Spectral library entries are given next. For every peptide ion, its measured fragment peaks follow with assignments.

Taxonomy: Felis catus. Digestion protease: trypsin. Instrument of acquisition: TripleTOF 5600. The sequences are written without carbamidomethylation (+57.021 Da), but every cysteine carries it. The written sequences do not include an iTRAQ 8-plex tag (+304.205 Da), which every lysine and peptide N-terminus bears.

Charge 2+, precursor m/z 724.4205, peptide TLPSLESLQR
MZ=175.12, rel=12, id=y1
MZ=201.18, rel=9
MZ=205.19, rel=4
MZ=219.19, rel=6
MZ=305.21, rel=6, id=intact tag
MZ=362.23, rel=8
MZ=388.25, rel=18
MZ=406.25, rel=11
MZ=406.27, rel=12, id=b1
MZ=451.32, rel=5
MZ=491.34, rel=5
MZ=491.36, rel=5, id=a2
MZ=501.33, rel=4, id=b2-H2O
MZ=503.30, rel=11, id=y4
MZ=519.33, rel=10
MZ=519.35, rel=11, id=b2
MZ=832.45, rel=4, id=y7
MZ=911.49, rel=6, id=y8-H2O
MZ=929.51, rel=90, id=y8
MZ=945.54, rel=4, id=b6
MZ=1042.56, rel=11
MZ=1042.59, rel=22, id=y9
MZ=1042.63, rel=9
MZ=1099.61, rel=5
MZ=1125.63, rel=4
MZ=1143.60, rel=26
MZ=1143.63, rel=49
MZ=1143.66, rel=31
MZ=1143.70, rel=6
MZ=1144.59, rel=5
MZ=1229.63, rel=4
MZ=1229.66, rel=5
MZ=1285.73, rel=4
MZ=1299.73, rel=4
MZ=1300.75, rel=4
MZ=1301.71, rel=6
MZ=1303.73, rel=4
MZ=1305.75, rel=9
MZ=1429.81, rel=8
MZ=1447.84, rel=100
P(correct): 99%

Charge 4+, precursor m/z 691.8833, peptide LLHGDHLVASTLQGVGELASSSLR
MZ=110.07, rel=43, id=imm H
MZ=129.10, rel=16
MZ=145.10, rel=15
MZ=158.09, rel=14, id=y1-NH3
MZ=175.12, rel=32, id=y1
MZ=187.07, rel=13, id=int. GE
MZ=201.18, rel=17
MZ=305.21, rel=13
MZ=310.11, rel=13, id=int. HGD
MZ=418.29, rel=32, id=b1
MZ=420.74, rel=15, id=b5 2+
MZ=434.25, rel=34
MZ=451.31, rel=16
MZ=462.27, rel=15, id=y4
MZ=475.28, rel=49
MZ=488.77, rel=27
MZ=489.27, rel=100, id=b6 2+
MZ=531.39, rel=15
MZ=531.81, rel=33
MZ=545.82, rel=59, id=b7 2+
MZ=549.28, rel=14
MZ=549.30, rel=38, id=y5
MZ=595.35, rel=54, id=b8 2+
MZ=620.31, rel=21
MZ=620.33, rel=76, id=y6
MZ=620.36, rel=15
MZ=630.87, rel=44, id=b9 2+
MZ=665.37, rel=25, id=b10-H2O 2+
MZ=668.44, rel=15, id=b3
MZ=733.41, rel=42, id=y7
MZ=733.44, rel=15
MZ=840.48, rel=44, id=b5
MZ=862.46, rel=16, id=y8
MZ=919.45, rel=49
MZ=919.49, rel=93, id=y9
MZ=919.53, rel=14
MZ=977.53, rel=16, id=b6
MZ=1075.57, rel=31, id=y11
MZ=1412.78, rel=33
MZ=1430.80, rel=21, id=b11-H2O
P(correct): 99%

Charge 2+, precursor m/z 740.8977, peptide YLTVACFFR
MZ=136.08, rel=16, id=imm Y
MZ=159.10, rel=10
MZ=175.12, rel=14
MZ=201.18, rel=15
MZ=203.18, rel=13
MZ=219.20, rel=12
MZ=221.19, rel=11
MZ=246.24, rel=11
MZ=305.21, rel=14
MZ=313.16, rel=11
MZ=404.27, rel=11
MZ=418.30, rel=11
MZ=440.28, rel=16, id=a1
MZ=451.31, rel=18
MZ=451.32, rel=25
MZ=468.27, rel=31, id=b1
MZ=503.30, rel=17
MZ=517.36, rel=11
MZ=522.35, rel=13
MZ=522.37, rel=11
MZ=581.35, rel=10, id=b2
MZ=618.33, rel=10
MZ=700.32, rel=13, id=y5
MZ=717.48, rel=15
MZ=781.45, rel=10, id=b4
MZ=799.38, rel=11, id=y6
MZ=830.56, rel=13
MZ=900.44, rel=17, id=y7
MZ=900.47, rel=16
MZ=1013.51, rel=40, id=y8
MZ=1013.54, rel=17
MZ=1013.56, rel=22
MZ=1176.57, rel=80
MZ=1176.61, rel=61
MZ=1176.64, rel=13
MZ=1176.68, rel=12
MZ=1177.55, rel=19
MZ=1334.65, rel=14
MZ=1336.71, rel=13
MZ=1480.80, rel=100
P(correct): 99%

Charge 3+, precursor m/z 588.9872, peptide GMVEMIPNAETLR
MZ=158.09, rel=23, id=y1-NH3
MZ=169.13, rel=34
MZ=175.12, rel=44, id=y1
MZ=197.13, rel=33
MZ=201.18, rel=27
MZ=219.19, rel=18
MZ=305.21, rel=16
MZ=362.23, rel=16, id=b1
MZ=390.21, rel=20
MZ=418.29, rel=22
MZ=420.23, rel=19
MZ=420.25, rel=19
MZ=434.25, rel=26
MZ=487.31, rel=21
MZ=492.26, rel=16
MZ=493.28, rel=20, id=b2
MZ=505.23, rel=19
MZ=605.34, rel=31
MZ=634.35, rel=15
MZ=662.36, rel=58
MZ=702.39, rel=15
MZ=704.40, rel=16
MZ=721.36, rel=20
MZ=721.38, rel=29, id=b4
MZ=721.40, rel=36
MZ=723.36, rel=17
MZ=761.38, rel=22
MZ=775.44, rel=18
MZ=780.36, rel=43
MZ=780.38, rel=26
MZ=782.37, rel=20
MZ=800.41, rel=34, id=y7
MZ=800.45, rel=20
MZ=801.44, rel=29
MZ=801.48, rel=100
MZ=802.47, rel=24
MZ=823.43, rel=24
MZ=851.38, rel=18
MZ=851.40, rel=26
MZ=852.43, rel=20, id=b5
P(correct): 99%